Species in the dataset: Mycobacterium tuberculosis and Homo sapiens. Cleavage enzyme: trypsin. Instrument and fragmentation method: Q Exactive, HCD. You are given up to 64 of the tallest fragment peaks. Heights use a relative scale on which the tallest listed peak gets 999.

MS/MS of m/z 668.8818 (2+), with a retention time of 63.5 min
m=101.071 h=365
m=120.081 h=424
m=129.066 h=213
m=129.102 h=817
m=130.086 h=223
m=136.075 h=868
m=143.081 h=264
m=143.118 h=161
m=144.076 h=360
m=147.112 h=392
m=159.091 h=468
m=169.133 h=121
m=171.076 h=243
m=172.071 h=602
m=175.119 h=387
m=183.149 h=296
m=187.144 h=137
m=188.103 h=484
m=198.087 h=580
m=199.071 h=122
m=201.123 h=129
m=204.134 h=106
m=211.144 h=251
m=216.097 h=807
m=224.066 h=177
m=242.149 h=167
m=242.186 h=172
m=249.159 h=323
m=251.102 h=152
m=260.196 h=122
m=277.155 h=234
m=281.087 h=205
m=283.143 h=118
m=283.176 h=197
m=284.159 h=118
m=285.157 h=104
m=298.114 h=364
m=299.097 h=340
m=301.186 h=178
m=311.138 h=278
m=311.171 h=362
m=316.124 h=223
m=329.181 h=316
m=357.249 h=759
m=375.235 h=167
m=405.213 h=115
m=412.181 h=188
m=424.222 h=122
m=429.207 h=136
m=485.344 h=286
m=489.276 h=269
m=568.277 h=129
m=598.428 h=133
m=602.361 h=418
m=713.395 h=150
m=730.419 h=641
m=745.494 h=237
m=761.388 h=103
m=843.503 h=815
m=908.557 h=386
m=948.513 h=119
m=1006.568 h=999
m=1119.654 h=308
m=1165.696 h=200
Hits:
#1 (+43.01)-QSGLYFIKPLK: 80%
Measured neutral mass: 1335.749 Da
Assignments:
m=101.071 h=365 <Imm-Q>
m=120.081 h=424 <Imm-F>
m=129.066 h=213 <?>
m=129.102 h=817 <y1-H2O>
m=130.086 h=223 <y1-NH3>
m=136.075 h=868 <Imm-Y>
m=143.081 h=264 <?>
m=143.118 h=161 <?>
m=144.076 h=360 <a1>
m=147.112 h=392 <y1>
m=159.091 h=468 <?>
m=169.133 h=121 <?>
m=171.076 h=243 <?>
m=172.071 h=602 <b1>
m=175.119 h=387 <?>
m=183.149 h=296 <?>
m=187.144 h=137 <?>
m=188.103 h=484 <?>
m=198.087 h=580 <?>
m=199.071 h=122 <?>
m=201.123 h=129 <?>
m=204.134 h=106 <?>
m=211.144 h=251 <?>
m=216.097 h=807 <?>
m=224.066 h=177 <?>
m=242.149 h=167 <?>
m=242.186 h=172 <y2-H2O>
m=249.159 h=323 <?>
m=251.102 h=152 <?>
m=260.196 h=122 <y2>
m=277.155 h=234 <?>
m=281.087 h=205 <?>
m=283.143 h=118 <?>
m=283.176 h=197 <?>
m=284.159 h=118 <?>
m=285.157 h=104 <?>
m=298.114 h=364 <b3-H2O>
m=299.097 h=340 <b3-NH3>
m=301.186 h=178 <?>
m=311.138 h=278 <?>
m=311.171 h=362 <?>
m=316.124 h=223 <b3>
m=329.181 h=316 <?>
m=357.249 h=759 <y3>
m=375.235 h=167 <?>
m=405.213 h=115 <?>
m=412.181 h=188 <b4-NH3>
m=424.222 h=122 <LYF internal>
m=429.207 h=136 <b4>
m=485.344 h=286 <y4>
m=489.276 h=269 <?>
m=568.277 h=129 <?>
m=598.428 h=133 <y5>
m=602.361 h=418 <?>
m=713.395 h=150 <?>
m=730.419 h=641 <?>
m=745.494 h=237 <y6>
m=761.388 h=103 <?>
m=843.503 h=815 <?>
m=908.557 h=386 <y7>
m=948.513 h=119 <?>
m=1006.568 h=999 <?>
m=1119.654 h=308 <?>
m=1165.696 h=200 <y10>